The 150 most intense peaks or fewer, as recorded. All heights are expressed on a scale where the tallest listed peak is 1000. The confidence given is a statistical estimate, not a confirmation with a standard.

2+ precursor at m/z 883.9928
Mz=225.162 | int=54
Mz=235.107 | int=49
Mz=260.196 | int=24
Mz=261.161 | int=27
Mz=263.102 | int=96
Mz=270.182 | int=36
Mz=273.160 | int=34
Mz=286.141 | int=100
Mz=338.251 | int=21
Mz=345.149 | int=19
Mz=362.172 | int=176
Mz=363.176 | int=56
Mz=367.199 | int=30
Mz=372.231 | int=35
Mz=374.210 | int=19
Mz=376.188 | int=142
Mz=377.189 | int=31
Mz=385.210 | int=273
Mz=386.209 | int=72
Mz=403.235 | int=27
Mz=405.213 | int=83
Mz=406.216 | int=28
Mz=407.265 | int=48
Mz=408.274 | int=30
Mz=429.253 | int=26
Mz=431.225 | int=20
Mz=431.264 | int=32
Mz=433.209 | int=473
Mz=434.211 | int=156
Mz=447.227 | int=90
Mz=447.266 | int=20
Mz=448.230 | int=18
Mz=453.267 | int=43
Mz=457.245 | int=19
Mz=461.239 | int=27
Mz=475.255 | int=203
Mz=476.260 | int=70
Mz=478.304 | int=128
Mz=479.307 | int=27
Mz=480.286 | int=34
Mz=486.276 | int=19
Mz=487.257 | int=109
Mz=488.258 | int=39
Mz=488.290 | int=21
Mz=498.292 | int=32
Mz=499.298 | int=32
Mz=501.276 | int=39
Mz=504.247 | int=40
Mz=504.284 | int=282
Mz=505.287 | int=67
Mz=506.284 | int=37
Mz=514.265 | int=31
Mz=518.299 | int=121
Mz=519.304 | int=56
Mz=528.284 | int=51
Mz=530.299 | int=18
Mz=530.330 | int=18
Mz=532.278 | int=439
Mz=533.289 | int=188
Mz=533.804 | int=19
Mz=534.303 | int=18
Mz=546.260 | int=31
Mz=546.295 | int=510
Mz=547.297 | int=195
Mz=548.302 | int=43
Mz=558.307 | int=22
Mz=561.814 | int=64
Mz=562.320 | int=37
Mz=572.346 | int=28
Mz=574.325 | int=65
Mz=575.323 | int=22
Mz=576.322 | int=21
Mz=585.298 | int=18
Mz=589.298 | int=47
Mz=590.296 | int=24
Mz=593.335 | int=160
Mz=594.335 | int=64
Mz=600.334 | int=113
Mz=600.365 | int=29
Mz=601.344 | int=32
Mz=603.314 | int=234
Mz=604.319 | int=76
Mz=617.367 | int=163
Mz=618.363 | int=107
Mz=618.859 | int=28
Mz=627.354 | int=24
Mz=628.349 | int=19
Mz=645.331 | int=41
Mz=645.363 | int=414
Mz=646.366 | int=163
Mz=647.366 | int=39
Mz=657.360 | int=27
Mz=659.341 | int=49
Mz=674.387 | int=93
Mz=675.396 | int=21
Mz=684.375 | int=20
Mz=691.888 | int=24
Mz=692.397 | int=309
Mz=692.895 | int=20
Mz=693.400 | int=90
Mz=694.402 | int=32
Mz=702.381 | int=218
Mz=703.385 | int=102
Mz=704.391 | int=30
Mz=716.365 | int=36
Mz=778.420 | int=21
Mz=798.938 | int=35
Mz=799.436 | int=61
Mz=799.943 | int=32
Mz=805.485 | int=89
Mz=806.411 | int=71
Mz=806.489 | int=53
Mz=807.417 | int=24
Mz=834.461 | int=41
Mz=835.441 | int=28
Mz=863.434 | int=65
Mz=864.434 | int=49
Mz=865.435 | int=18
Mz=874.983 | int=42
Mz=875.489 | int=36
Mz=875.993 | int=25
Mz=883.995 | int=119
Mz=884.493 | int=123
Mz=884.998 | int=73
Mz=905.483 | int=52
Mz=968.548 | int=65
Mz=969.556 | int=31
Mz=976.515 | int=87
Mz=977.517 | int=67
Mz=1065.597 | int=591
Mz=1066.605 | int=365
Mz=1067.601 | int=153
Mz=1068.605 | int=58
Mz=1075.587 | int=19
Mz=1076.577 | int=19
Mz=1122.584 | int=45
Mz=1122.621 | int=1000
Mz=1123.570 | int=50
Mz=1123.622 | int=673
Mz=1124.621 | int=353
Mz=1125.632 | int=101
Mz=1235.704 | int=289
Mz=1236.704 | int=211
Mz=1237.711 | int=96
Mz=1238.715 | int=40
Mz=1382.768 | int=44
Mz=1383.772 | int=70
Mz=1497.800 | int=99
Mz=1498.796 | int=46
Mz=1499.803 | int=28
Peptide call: none found
Neutral mass: 1765.971 Da

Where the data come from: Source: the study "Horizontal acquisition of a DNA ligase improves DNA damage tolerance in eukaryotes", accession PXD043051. Species: Adineta vaga. Experimental condition: material: whole animal soluble protein extract. The protein sample was treated with trypsin for digestion. For these measurements the instrument was timsTOF Pro.